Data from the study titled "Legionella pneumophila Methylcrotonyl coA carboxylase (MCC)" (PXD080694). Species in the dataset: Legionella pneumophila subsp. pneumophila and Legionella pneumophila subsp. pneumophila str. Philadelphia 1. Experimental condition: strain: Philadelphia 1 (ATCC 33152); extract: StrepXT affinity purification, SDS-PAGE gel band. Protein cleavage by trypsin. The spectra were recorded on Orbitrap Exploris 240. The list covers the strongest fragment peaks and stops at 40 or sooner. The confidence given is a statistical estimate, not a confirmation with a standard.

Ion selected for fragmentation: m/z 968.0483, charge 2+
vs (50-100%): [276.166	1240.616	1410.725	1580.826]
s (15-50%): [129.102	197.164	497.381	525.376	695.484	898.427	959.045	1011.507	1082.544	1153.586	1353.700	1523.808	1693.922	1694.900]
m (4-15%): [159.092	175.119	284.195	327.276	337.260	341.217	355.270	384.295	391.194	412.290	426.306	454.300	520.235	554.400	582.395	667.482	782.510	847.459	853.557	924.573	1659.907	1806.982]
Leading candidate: KILGLGLSAALN[Ammonia-loss]APIEDTR
Conf.: likely
Precursor neutral mass: 1934.082 Da
Peak annotations: y1 at 175.119, y2 at 276.166, y3 at 391.194, y4 at 520.235, y8 at 898.427, y9 at 1011.507, y10 at 1082.544, y11 at 1153.586, y12 at 1240.616, y13 at 1353.700, y14 at 1410.725, y15 at 1523.808, y16 at 1580.826, y17 at 1693.922, y17^2+ at 847.459, y18 at 1806.982, b3 at 355.270, b4 at 412.290, b5 at 525.376, b6 at 582.395, b7 at 695.484, b8 at 782.510, b9 at 853.557, b10 at 924.573, b17 at 1659.907, b3-18 at 337.260, a3 at 327.276, a4 at 384.295, a5 at 497.381, a6 at 554.400, a7 at 667.482, precursor-18^2+ at 959.045, internal ILG at 284.195, internal LGLG at 341.217